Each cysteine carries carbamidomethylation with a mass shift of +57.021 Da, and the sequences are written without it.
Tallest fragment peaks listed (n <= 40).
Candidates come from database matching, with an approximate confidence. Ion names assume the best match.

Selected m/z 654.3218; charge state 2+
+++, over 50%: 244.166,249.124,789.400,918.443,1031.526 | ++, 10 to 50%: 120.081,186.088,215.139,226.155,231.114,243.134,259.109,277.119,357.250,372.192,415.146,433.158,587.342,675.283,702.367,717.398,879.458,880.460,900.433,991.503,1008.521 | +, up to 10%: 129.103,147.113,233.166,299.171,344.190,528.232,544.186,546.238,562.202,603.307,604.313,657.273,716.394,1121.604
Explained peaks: 147.113 y(1), 244.166 y(2), 357.250 y(3), 587.342 y(5), 702.367 y(6), 789.400 y(7), 918.443 y(8), 1031.526 y(9), 277.119 b(2), 129.103 y(1)-H2O, 226.155 y(2)-H2O, 900.433 y(8)-H2O, 259.109 b(2)-H2O, 372.192 b(3)-H2O, 249.124 a(2), 215.139 int(LE-CO), 243.134 int(LE), 433.158 int(ESDT), 120.081 Imm-F
Peptide call: EFLESDTELPK (99%)
PTMs: none; Precursor mass error: -0.2 ppm; Matched intensity: 70%; Backbone bonds with an ion: 8 of 10; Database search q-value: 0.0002; Observed mass: 1306.629 Da

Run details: The study's record names Spodoptera frugiperda and Trichoplusia ni. The sample: strain: High Five; material: cells; extract: tryptic peptides, high pH reversed-phase prefractionated; method: MaxQuant Andromeda peak list, HCD FTMS. The sample was digested using trypsin. Processing: isotope clusters collapsed and converted to charge 1; other peaks left as measured.